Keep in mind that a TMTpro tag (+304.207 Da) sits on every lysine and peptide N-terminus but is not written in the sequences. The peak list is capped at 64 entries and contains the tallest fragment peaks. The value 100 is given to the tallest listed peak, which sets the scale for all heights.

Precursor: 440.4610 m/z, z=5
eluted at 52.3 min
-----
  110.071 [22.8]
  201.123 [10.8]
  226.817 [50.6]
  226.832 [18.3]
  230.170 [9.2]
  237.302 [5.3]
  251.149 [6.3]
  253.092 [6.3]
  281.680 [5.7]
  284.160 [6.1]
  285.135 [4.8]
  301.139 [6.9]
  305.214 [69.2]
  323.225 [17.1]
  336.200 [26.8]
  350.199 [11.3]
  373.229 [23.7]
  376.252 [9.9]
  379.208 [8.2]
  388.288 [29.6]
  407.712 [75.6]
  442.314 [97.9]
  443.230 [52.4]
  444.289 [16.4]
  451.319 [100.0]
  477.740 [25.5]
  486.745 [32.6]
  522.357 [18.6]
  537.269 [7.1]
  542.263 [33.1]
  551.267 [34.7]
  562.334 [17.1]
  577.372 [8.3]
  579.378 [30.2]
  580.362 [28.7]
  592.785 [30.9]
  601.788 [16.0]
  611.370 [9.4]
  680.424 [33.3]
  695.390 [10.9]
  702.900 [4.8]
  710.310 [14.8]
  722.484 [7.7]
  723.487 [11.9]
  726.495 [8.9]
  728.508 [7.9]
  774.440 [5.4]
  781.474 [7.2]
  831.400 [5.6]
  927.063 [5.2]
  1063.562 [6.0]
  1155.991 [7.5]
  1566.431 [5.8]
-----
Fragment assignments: 451.319 y1+ | 442.314 y2++ | 407.712 b4++ | 305.214 tag ion | 443.230 b5++ | 551.267 b7++ | 542.263 b7-H2O++ | 486.745 b6++ | 592.785 b8-H2O++ | 477.740 b6-H2O++ | 110.071 imm H | 562.334 b2+ | 601.788 b8++ | 350.199 b3++ | 376.252 b1+ | 253.092 internal HD
Leading candidate: AWHDASETIKK
ID confidence: 99%
PTMs: only the fixed ones
Molecular formula: C81[13C]21H163N19[15N]6O27
Precursor error: +0.4 ppm
Intensity explained: 56%
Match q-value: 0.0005
Source protein: Alkyl hydroperoxide reductase C (ahpC, Q6MK92)
Precursor neutral mass: 2197.269 Da
Residues the ladder does not order: none

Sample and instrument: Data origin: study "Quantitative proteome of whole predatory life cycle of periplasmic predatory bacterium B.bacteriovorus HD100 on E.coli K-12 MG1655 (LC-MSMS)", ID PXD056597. Sample origin: Bdellovibrio bacteriovorus HD100. Experimental condition: strain: HD100 and K-12 MG1655; material: cell pellet; genotype: wild type; medium: Ca/HEPES buffer. enzyme=trypsin. Measurements were performed with Orbitrap Fusion Lumos as the instrument.